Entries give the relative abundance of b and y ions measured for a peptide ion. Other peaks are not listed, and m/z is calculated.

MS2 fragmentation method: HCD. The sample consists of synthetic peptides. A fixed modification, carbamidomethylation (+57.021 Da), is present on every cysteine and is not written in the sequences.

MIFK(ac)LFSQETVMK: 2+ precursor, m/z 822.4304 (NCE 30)
-----
1082.555, 1.00 "y9"
969.471, 0.98 "y8"
822.403, 0.76 "y7"
245.132, 0.45 "b2"
1252.661, 0.36 "y10"
562.306, 0.31 "b4"
1399.729, 0.30 "y11"
278.153, 0.19 "y2"
700.368, 0.18 "y11++"
478.269, 0.15 "y4"
392.200, 0.13 "b3"
675.390, 0.13 "b5"
147.113, 0.12 "y1"
607.312, 0.12 "y5"
626.834, 0.10 "y10++"
735.371, 0.10 "y6"
377.222, 0.07 "y3"
1166.591, 0.02 "b9"
-----

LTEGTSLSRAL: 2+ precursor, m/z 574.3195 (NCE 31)
-----
933.500, 1.00 "y9"
804.457, 0.93 "y8"
646.388, 0.52 "y6"
446.272, 0.37 "y4"
215.139, 0.32 "b2"
1034.548, 0.27 "y10"
559.356, 0.25 "y5"
747.436, 0.25 "y7"
517.777, 0.10 "y10++"
508.772, 0.09 "b10++"
1016.537, 0.07 "b10"
359.240, 0.06 "y3"
203.139, 0.04 "y2"
132.102, 0.02 "y1"
401.203, 0.02 "b4"
467.254, 0.02 "y9++"
344.182, 0.01 "b3"
502.251, 0.01 "b5"
945.500, 0.01 "b9"
-----

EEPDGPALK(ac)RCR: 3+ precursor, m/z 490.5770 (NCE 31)
-----
500.279, 1.00 "y8++"
606.319, 0.73 "y10++"
557.793, 0.49 "y9++"
471.769, 0.10 "y7++"
259.092, 0.04 "b2"
175.119, 0.01 "y1"
387.724, 0.01 "y5++"
423.242, 0.01 "y6++"
661.356, 0.01 "y4"
-----

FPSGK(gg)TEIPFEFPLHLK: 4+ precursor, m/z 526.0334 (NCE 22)
-----
564.316, 1.00 "y9++"
487.751, 0.29 "b8++"
376.546, 0.28 "y9+++"
607.393, 0.18 "y5"
674.333, 0.12 "b11++"
974.494, 0.09 "b8"
620.858, 0.08 "y10++"
304.200, 0.07 "y5++"
861.410, 0.07 "b7"
431.209, 0.06 "b7++"
245.128, 0.05 "b2"
377.734, 0.05 "y6++"
652.019, 0.05 "y16+++"
754.461, 0.05 "y6"
619.668, 0.04 "y15+++"
883.504, 0.04 "y7"
515.790, 0.03 "y8++"
536.277, 0.03 "b9++"
609.811, 0.03 "b10++"
316.164, 0.02 "b5++"
366.687, 0.02 "b6++"
631.320, 0.02 "b5"
685.379, 0.02 "y11++"
735.903, 0.02 "y12++"
747.867, 0.02 "b12++"
397.256, 0.01 "y3"
510.340, 0.01 "y4"
1030.572, 0.01 "y8"
1127.625, 0.01 "y9"
-----

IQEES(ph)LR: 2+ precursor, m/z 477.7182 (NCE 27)
-----
242.150, 1.00 "b2"
713.287, 0.83 "y5"
288.203, 0.44 "y2"
175.119, 0.37 "y1"
421.176, 0.28 "y6++"
455.201, 0.16 "y3"
584.244, 0.12 "y4"
841.345, 0.12 "y6"
371.193, 0.10 "b3"
-----

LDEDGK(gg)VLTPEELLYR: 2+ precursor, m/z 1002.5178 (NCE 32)
-----
919.488, 1.00 "y7"
1133.620, 0.94 "y9"
1232.688, 0.71 "y10"
1020.536, 0.68 "y8"
772.347, 0.19 "b6"
871.416, 0.13 "b7"
175.119, 0.09 "y1"
693.393, 0.09 "y5"
564.350, 0.08 "y4"
229.118, 0.06 "b2"
984.500, 0.06 "b8"
1085.547, 0.06 "b9"
451.266, 0.05 "y3"
1531.848, 0.05 "y12"
338.182, 0.04 "y2"
358.161, 0.04 "b3"
473.188, 0.04 "b4"
1474.826, 0.04 "y11"
530.209, 0.03 "b5"
822.436, 0.02 "y6"
1646.875, 0.02 "y13"
-----